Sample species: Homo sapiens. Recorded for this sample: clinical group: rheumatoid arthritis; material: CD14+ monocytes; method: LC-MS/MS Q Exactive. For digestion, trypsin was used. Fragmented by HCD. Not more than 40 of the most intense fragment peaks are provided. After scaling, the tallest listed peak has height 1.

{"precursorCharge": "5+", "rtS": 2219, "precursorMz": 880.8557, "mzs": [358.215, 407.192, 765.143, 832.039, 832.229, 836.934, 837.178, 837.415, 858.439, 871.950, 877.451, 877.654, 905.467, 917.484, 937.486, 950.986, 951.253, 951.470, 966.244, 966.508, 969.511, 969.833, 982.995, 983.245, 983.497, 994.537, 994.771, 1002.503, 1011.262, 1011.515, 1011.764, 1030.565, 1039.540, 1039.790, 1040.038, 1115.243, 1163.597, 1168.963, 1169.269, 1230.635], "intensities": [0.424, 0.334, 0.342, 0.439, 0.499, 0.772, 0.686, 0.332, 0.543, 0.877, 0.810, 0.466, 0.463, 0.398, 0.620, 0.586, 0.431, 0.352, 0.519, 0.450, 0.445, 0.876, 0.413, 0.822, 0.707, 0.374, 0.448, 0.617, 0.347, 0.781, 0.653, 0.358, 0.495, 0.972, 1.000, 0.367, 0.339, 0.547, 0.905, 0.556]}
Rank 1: LMLLEKDVNPGGKEETPGQRPAVTETHQLAELNEKKNER with an M+1 precursor
Match probability: 0.30
Other contenders: LMLLEKDVN[+0.9840]PGGKEETPGQRPAVTETHQLAELNEKKNER [0.15]; LMLLEKDVNPGGKEETPGQ[+0.9840]RPAVTETHQLAELNEKKNER [0.05]; LMLLEKDVNPGGKEETPGQRPAVTETHQ[+0.9840]LAELNEKKNER [0.05]
Matched peaks (top candidate):
917.484 → y7
1030.565 → y8
1230.635 → y10
1115.243 → y30^3
358.215 → b3
1011.515 → y17-NH3^2
1039.540 → b9-NH3